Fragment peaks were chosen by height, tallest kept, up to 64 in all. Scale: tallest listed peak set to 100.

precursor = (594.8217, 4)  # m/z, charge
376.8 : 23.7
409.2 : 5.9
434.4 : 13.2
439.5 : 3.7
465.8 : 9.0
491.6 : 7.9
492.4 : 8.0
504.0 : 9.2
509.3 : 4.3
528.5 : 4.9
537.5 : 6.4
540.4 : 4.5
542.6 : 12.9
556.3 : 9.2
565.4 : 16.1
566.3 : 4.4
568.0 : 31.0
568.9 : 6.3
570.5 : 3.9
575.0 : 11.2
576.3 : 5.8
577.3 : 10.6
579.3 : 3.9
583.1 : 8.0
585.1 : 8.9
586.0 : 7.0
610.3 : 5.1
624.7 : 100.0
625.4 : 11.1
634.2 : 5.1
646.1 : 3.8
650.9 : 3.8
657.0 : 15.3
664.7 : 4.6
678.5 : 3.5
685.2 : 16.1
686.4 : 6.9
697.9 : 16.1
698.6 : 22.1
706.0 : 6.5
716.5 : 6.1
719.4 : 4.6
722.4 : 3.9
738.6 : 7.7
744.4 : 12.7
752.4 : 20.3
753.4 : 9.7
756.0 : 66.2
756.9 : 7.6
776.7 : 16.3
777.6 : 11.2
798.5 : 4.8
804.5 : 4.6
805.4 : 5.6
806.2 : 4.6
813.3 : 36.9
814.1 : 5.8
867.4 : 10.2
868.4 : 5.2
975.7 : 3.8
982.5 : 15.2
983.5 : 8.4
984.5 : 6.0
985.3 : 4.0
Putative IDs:
1) AKRPLLVVGAELFDDPVM[Oxidation]FDK (confidence 0.99)
Mods: oxidation on M18
Chemical formula: C109H174N26O31S
Calculated monoisotopic mass: 2375.2559 Da
Precursor error: +0.8 ppm
Share of listed intensity explained: 52%
Observed mass: 2375.258 Da
Residues whose order the peaks leave open: A1-E11, F19-D20
Explained peaks:
* 409.2 = y3
* 556.3 = y4
* 752.4 = y6
* 376.8 = y6++
* 867.4 = y7
* 434.4 = y7++
* 982.5 = y8
* 565.4 = y9++
* 568.0 = b11++
* 624.7 = b12++
* 697.9 = b13++
* 465.8 = b13+++
* 813.3 = b15++
* 542.6 = b15+++
* 575.0 = b16+++
* 657.0 = b18+++
* 744.4 = b20+++
* 753.4 = y6 isotope
* 868.4 = y7 isotope
* 983.5 = y8 isotope

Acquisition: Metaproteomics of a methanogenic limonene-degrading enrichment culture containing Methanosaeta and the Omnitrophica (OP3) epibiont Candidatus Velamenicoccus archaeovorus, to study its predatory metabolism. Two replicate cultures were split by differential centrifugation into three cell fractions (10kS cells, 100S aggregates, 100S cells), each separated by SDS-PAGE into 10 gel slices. Sample conditions: run type: fraction series; organism: Methanosaeta and Candidatus Velamenicoccus archaeovorus (enrichment culture); material: cells; medium: methanogenic medium with limonene as carbon source; fraction: gel slice 10. Proteins were digested with trypsin. Instrument and fragmentation method: LTQ Orbitrap Velos, CID. MS2 resolution: low (0.5 m/z tolerance).